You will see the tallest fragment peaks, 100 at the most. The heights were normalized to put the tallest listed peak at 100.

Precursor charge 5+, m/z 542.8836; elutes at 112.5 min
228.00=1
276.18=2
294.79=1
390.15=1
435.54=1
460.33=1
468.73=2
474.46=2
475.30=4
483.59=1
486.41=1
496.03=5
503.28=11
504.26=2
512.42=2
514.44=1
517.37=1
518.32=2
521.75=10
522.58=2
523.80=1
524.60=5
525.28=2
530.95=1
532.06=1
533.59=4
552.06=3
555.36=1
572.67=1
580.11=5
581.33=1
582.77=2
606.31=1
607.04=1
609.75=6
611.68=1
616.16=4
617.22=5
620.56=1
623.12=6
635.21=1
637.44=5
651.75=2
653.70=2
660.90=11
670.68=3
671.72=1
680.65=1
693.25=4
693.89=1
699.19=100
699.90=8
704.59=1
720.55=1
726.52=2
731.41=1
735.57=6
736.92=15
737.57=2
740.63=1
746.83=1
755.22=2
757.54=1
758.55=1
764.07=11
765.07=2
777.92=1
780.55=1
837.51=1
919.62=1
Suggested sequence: FQNIIDIEHQLKEHQGDLEYLK
Conf.: 0.99
Mods: none
Intensity explained: 52%
Bond coverage: 6 of 21
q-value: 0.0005
Protein: Carbamoyl phosphate synthase large chain (carB, A6QGA4)
Position in protein: 462-483
Precursor neutral mass: 2709.382 Da
Order taken from the database: F1-I4, H9-L18, E19-K22
Annotated peaks: [(699.19, "y17+++"), (736.92, "y12++ or y18+++"), (503.28, "b4"), (660.90, "y16+++"), (623.12, "y15+++"), (580.11, "y14+++"), (616.16, "b5"), (552.06, "y4"), (504.26, "b4 iso1")]

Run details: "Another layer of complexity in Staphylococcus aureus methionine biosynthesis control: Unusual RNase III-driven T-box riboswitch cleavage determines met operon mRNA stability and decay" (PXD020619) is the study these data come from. The sample originates from Staphylococcus aureus subsp. aureus str. Newman. Proteins were digested with trypsin. Precursor fragmentation: CID. Fragment masses are of low resolution, good to about 0.5 m/z.